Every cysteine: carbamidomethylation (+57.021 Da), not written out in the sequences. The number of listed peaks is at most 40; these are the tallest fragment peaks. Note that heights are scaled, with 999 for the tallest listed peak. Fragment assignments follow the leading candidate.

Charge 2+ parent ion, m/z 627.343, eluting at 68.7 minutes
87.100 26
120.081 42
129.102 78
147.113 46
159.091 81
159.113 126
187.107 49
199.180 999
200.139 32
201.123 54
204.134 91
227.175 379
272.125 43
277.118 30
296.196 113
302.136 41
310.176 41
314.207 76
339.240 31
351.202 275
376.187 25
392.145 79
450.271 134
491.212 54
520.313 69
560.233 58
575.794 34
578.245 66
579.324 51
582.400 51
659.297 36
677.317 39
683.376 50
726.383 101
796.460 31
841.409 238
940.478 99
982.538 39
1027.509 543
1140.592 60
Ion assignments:
147.113	y1
204.134	y2
351.202	y3
450.271	y4
726.383	y6
841.409	y7
940.478	y8
1027.509	y9
1140.592	y10
227.175	b2
314.207	b3
129.102	y1-H2O
187.107	y2-NH3
296.196	b3-H2O
199.180	a2
201.123	LS internal
277.118	FE internal
302.136	SVD internal
376.187	FEV internal
392.145	DFE internal
491.212	VDFE internal
120.081	imm F
Proposed peptide: LLSVDFEVFGK
Probability correct: 99%
PTMs: none; Monoisotopic mass: 1252.6703 Da; Backbone bonds with an ion: 9 of 10; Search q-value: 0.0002; Protein match: acylphosphatase (PSYICH_LOCUS10385, A0A9P0D1R3); Protein positions: 31-41; Species: Psylliodes chrysocephalus; Measured neutral mass: 1252.671 Da; Residues the ladder does not order: F6-E7

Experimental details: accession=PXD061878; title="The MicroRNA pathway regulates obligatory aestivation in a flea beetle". The sample was taken from Psylliodes chrysocephalus. The sample was digested using trypsin. Tandem mass spectra were obtained on Q Exactive by means of HCD fragmentation.